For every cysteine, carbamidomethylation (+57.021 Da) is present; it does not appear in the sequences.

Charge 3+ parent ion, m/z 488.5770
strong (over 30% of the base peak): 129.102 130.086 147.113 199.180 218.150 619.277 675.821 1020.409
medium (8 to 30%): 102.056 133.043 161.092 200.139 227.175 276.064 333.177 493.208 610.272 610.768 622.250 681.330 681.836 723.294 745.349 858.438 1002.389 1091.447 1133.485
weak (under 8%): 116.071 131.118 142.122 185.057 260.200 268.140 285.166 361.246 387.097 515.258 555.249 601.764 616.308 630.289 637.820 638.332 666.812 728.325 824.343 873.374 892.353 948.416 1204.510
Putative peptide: LIQRETTECDAK (firm)
Formula: C59H102N18O23S
Monoisotopic mass: 1462.7086 Da
Precursor mass error: +0.4 ppm
Share of listed intensity explained: 74%
Bond coverage: 10 of 11
Order not fixed by the main ion series: R4-E5
Fragment annotation: y1 (147.113) | y2 (218.150) | y3 (333.177) | y4 (493.208) | y5 (622.250) | y6 (723.294) | y7 (824.343) | y9 2+ (555.249) | y10 2+ (619.277) | y11 2+ (675.821) | b2 (227.175) | y1-H2O (129.102) | y1-NH3 (130.086) | y2-H2O (200.139) | y10-H2O 2+ (610.272) | y10-NH3 2+ (610.768) | y11-H2O 2+ (666.812) | a2 (199.180) | int. CD (276.064) | int. QR (285.166) | int. QRET (515.258) | immonium E (102.056) | immonium C(cam) (133.043)

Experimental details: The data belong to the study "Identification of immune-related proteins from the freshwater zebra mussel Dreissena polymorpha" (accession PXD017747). Species of origin: Dreissena polymorpha. Enzyme: trypsin. MS instrument: Q Exactive HF.